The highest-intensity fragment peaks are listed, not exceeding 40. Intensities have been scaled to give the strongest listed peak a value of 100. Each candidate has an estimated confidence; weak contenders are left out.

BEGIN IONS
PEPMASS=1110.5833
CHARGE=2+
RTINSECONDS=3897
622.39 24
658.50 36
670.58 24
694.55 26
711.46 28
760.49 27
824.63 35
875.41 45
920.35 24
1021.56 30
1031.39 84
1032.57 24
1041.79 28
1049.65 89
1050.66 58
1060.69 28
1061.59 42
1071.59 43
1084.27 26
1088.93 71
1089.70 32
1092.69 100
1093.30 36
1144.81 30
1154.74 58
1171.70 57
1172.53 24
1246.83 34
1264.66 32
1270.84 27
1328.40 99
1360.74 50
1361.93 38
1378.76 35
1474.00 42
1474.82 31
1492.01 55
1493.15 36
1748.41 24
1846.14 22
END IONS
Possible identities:
1) ALTTSAIAIDTIGVDETATATGK (confidence 60%)
2) other (confidence 40%)
Observed mass: 2219.152 Da
Peaks accounted for:
658.50,b7
711.46,b8-18
760.49,y8-18
824.63,b9-18
1049.65,y11
1050.66,y11 13C
1171.70,b12
1172.53,b12 13C
1378.76,y14
1492.01,y15
1493.15,y15 13C

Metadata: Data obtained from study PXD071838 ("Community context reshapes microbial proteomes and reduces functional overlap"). The enzyme used for digestion was trypsin. Fragmentation type: CID. Low-resolution MS/MS; allow 0.5 m/z on fragment masses.